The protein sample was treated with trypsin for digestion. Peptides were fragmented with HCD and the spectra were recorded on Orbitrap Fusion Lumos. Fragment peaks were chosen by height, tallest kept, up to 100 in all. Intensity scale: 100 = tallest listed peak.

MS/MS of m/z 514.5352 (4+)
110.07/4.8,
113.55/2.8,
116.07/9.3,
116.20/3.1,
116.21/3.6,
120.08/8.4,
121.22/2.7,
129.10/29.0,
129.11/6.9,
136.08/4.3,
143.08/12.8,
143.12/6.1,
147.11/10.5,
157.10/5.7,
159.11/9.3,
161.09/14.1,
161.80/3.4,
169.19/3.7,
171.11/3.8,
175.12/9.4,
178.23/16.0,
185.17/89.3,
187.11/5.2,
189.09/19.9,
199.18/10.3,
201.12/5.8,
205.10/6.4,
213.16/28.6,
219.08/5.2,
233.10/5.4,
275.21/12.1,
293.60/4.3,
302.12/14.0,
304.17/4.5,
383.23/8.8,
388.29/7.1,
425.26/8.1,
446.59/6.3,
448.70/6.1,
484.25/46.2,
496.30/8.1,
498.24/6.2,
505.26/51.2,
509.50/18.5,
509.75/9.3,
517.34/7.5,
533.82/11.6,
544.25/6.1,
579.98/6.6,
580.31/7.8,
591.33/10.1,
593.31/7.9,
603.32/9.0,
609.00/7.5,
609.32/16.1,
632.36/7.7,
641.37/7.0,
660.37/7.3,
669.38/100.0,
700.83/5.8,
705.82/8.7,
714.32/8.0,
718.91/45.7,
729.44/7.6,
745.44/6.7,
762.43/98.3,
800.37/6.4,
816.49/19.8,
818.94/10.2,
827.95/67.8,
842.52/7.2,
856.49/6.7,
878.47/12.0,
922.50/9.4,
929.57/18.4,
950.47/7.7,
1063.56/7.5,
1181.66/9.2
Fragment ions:
  147.11 y1
  275.21 y2
  388.29 y3
  517.34 y4
  632.36 y5
  745.44 y6
  816.49 y7
  929.57 y8
  533.82 y9^2
  1181.66 y10
  591.33 y10^2
  669.38 y12^2
  446.59 y12^3
  718.91 y13^2
  762.43 y14^2
  827.95 y15^2
  878.47 y16^2
  213.16 b2
  129.10 y1-H2O
  660.37 y12-H2O^2
  818.94 y15-H2O^2
  383.23 b4-H2O
  185.17 a2
  157.10 internal VG
  159.11 internal SV-CO
  161.09 internal ST-CO
  187.11 internal SV
  189.09 internal ST
  201.12 internal IS
  205.10 internal TM-CO
  219.08 internal MS
  233.10 internal TM
  110.07 imm(H)
Suggested sequence: VISTMSVGVDHLALDEIKK, firm
Mods: none
Calculated monoisotopic mass: 2054.1082 Da
Intensity explained: 62%
Cleavages seen: 16 of 18
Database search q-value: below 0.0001
Observed mass: 2054.112 Da
Order taken from the database: V1-I2, G8-V9